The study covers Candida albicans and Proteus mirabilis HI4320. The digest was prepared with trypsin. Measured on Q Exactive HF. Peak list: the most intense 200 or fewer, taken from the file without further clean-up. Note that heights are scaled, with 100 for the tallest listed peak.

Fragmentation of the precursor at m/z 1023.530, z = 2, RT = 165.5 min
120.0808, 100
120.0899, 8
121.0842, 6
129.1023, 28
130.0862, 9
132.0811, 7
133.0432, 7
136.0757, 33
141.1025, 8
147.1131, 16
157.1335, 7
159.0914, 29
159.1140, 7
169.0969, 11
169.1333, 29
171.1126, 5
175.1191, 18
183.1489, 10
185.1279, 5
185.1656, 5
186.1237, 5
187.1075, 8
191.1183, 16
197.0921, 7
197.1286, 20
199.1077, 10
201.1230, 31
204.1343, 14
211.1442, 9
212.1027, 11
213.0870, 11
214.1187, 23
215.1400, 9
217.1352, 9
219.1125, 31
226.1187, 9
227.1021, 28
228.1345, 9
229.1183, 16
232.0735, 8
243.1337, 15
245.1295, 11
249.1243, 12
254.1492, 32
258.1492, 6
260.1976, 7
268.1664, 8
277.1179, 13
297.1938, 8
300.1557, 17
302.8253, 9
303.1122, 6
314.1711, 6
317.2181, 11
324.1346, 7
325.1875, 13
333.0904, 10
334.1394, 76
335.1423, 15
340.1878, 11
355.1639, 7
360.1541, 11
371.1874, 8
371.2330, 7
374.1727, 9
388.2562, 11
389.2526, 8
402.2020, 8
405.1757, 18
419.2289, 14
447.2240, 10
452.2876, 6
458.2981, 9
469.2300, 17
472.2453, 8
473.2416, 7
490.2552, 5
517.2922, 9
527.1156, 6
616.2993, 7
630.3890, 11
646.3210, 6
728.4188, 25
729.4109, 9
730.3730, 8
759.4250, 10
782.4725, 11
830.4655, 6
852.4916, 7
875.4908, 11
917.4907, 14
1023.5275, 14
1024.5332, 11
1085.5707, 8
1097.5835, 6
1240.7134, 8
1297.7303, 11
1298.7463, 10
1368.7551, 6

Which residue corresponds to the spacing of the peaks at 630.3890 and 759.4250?
Taking the difference yields 129.0360, in agreement with glutamate (E), residue mass 129.0426.

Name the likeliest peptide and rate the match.
FADIAC(cam)AGPLLSAELEALGK (prob. 99%)

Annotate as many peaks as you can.
120.0808 (imm F), 121.0842 (imm F 13C), 129.1023 (y1-H2O), 130.0862 (y1-NH3), 133.0432 (imm C(cam)), 147.1131 (y1), 186.1237 (y2-H2O), 187.1075 (y2-NH3), 191.1183 (a2), 204.1343 (y2), 219.1125 (b2), 226.1187 (int(AGP)), 268.1664 (int(GPL)), 300.1557 (int(ADI)), 303.1122 (int(AC(cam)A)), 314.1711 (int(AEL)), 317.2181 (y3), 334.1394 (b3), 335.1423 (b3 13C), 371.2330 (y4-NH3), 388.2562 (y4), 419.2289 (a4), 447.2240 (b4), 517.2922 (y5), 630.3890 (y6), 759.4250 (y7), 830.4655 (y8), 917.4907 (y9), 1023.5275 (precursor 2+), 1240.7134 (y12), 1297.7303 (y13), 1368.7551 (y14)

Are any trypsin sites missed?
None were missed.

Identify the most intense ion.
The ion imm F gives the peak at m/z 120.0808; it corresponds to the immonium ion of phenylalanine.